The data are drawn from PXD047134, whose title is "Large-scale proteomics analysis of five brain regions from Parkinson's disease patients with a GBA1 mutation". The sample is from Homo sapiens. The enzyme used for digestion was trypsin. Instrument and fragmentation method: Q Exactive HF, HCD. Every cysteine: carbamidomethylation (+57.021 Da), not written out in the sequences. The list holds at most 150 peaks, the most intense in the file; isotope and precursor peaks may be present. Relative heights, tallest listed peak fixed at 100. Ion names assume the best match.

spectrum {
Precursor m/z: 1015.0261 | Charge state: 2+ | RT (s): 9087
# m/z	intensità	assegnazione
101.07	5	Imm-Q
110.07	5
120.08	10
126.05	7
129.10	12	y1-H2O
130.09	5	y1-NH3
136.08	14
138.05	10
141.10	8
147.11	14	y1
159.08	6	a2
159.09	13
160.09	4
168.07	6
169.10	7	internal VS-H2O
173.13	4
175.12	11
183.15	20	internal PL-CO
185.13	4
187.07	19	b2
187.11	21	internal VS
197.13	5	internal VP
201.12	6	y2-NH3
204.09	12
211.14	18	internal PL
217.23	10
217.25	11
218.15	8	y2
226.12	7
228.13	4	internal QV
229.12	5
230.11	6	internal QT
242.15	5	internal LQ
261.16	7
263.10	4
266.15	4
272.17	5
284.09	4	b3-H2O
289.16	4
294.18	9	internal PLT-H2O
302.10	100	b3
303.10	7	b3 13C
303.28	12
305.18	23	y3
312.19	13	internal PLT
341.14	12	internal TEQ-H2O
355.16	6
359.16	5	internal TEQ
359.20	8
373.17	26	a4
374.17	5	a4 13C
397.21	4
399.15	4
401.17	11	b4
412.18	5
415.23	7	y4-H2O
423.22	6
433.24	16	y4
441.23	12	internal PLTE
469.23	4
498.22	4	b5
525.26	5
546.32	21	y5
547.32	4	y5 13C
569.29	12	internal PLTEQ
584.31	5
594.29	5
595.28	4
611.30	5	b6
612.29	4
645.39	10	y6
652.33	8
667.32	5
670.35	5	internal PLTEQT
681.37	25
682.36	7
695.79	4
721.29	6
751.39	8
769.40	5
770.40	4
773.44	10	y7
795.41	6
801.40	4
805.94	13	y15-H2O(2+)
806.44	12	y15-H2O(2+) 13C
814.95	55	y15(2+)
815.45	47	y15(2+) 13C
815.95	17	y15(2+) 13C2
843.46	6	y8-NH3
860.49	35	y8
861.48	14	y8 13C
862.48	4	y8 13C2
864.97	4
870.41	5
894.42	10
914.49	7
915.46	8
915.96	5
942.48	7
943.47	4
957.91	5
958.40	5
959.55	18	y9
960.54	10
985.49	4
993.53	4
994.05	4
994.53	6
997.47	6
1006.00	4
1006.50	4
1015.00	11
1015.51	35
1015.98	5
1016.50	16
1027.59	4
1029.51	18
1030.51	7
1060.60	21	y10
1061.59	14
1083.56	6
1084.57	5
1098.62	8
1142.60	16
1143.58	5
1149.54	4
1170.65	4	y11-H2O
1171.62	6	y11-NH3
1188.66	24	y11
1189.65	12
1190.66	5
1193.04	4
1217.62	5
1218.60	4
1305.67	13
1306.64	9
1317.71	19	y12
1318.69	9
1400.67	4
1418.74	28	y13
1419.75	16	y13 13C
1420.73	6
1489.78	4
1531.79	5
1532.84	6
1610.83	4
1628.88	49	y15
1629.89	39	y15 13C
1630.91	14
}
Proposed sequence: GEDVPLTEQTVSQVLQSAK 0.99
Molecular formula: C86H145N23O33 | Monoisotopic mass: 2028.0375 Da | Precursor mass error: +0.1 ppm | Bond coverage: 17 of 18 | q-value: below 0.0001 | Organism: Homo sapiens | Residues whose order the peaks leave open: G1-E2